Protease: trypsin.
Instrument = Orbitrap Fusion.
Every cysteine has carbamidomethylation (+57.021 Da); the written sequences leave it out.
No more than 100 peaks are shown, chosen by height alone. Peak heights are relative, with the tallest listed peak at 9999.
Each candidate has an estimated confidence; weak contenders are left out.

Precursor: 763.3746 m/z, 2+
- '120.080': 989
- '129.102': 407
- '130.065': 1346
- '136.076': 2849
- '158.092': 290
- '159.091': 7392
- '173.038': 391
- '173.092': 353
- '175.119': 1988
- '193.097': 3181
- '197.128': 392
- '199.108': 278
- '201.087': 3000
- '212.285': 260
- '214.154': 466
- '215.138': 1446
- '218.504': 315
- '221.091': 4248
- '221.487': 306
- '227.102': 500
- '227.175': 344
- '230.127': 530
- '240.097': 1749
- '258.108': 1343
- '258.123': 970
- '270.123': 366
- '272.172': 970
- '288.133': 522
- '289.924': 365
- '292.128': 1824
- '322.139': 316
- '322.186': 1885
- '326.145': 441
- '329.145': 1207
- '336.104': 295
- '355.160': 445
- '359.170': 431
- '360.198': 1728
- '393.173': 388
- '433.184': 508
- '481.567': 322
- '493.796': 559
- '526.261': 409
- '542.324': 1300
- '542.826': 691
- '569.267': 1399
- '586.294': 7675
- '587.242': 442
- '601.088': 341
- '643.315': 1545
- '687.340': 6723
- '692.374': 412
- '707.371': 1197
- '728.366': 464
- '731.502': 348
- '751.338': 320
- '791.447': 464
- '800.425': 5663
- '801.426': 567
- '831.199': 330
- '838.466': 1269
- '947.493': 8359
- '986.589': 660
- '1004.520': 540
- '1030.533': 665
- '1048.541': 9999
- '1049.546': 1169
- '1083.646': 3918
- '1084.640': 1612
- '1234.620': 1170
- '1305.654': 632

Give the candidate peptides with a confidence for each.
#1 GYAWTFLTPEQGR (almost certain, 99%)

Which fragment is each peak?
[(175.119, "y1"), (360.198, "y3"), (586.294, "y5"), (687.340, "y6"), (800.425, "y7"), (947.493, "y8"), (1048.541, "y9"), (1234.620, "y10"), (1305.654, "y11"), (221.091, "b2"), (292.128, "b3"), (158.092, "y1-NH3"), (569.267, "y5-NH3"), (1030.533, "y9-H2O"), (193.097, "a2"), (197.128, "internal-LT-H2O"), (199.108, "internal-TP"), (215.138, "internal-LT"), (227.102, "internal-PE"), (230.127, "internal-AW-CO"), (240.097, "internal-EQ-H2O"), (258.108, "internal-EQ"), (258.123, "internal-AW"), (270.123, "internal-WT-H2O"), (288.133, "internal-WT"), (355.160, "internal-PEQ"), (359.170, "internal-AWT"), (120.080, "Imm-F"), (136.076, "Imm-Y"), (159.091, "Imm-W"), (801.426, "y7 iso1"), (1049.546, "y9 iso1")]

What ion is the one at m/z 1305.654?
The ion y11 gives the peak at m/z 1305.654; it corresponds to the last 11 residues (AWTFLTPEQGR), charge 1+.

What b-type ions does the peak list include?
b2 and b3.

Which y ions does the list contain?
y1, y3, y5, y6, y7, y8, y9, y10 and y11.